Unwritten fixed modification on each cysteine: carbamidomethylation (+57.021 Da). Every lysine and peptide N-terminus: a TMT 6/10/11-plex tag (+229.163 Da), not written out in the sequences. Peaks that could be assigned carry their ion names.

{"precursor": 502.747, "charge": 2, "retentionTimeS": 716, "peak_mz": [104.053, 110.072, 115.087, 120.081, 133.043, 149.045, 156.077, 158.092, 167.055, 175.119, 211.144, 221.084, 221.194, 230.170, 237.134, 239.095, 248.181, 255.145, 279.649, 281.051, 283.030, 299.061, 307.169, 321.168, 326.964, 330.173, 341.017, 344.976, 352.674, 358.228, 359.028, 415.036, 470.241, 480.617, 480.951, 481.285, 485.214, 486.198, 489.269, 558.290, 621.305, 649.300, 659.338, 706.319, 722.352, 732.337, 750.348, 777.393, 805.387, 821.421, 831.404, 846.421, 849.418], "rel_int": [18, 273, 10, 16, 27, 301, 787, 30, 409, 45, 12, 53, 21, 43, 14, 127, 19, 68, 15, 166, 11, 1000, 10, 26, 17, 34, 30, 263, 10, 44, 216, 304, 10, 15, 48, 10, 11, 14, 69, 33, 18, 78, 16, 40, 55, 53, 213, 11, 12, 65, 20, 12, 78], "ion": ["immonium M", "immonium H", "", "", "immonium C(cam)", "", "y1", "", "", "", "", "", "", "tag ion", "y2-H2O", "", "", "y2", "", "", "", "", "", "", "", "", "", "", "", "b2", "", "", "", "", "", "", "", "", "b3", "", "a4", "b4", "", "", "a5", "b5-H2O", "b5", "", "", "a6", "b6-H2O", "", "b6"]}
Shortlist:
- GAMCTVH: fairly high
Molecular formula: C38[13C]4H70N11[15N]O12S2
Monoisotopic mass: 1003.4782 Da
Cleavages seen: 5 of 6
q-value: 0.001
Protein's organism: Oceanidesulfovibrio marinus

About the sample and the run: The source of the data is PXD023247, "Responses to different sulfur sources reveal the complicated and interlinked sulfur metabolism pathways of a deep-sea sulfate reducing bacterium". organism=Oceanidesulfovibrio marinus. The sample: run type: fraction series; strain: CS1; material: cells. The protein sample was treated with trypsin for digestion. Instrument = Q Exactive Plus; fragmentation = HCD.